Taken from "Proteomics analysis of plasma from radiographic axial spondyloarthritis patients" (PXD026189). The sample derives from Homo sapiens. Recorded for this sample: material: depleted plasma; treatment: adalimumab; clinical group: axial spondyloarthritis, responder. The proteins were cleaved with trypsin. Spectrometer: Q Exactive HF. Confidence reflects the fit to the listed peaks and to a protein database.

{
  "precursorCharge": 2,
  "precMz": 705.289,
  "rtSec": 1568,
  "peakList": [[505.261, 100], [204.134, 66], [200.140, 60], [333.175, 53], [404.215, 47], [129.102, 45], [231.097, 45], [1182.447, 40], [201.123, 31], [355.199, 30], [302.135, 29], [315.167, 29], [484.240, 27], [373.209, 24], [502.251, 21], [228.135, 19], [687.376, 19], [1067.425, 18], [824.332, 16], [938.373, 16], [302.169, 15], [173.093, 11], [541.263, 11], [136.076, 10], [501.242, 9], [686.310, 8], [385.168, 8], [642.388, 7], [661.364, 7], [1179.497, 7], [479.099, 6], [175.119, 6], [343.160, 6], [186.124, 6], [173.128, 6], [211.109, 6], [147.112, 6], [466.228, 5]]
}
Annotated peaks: y2 +PD 231.097 | y4 +RN 501.242 | y6 +YC[Carbamidomethyl] 824.332 | y7 +N 938.373 | y8 +E 1067.425 | y9 +D 1182.447 | b2 +NL 228.135 | b3 +D 343.160 | b9 1179.497 | b2-NH3 211.109 | a2 200.140 | a3 315.167 | immonium Y 136.076
Top hit: NLDENYC[Carbamidomethyl]RNPD, probability 0.99
Modifications: carbamidomethylation on C7
Elemental formula: C56H84N18O23S
Calculated mass: 1408.5677 Da
Backbone bonds with an ion: 6 of 10
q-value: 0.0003
Protein match: Plasminogen (PLG, P00747)
Cleavage: one end was not made by the enzyme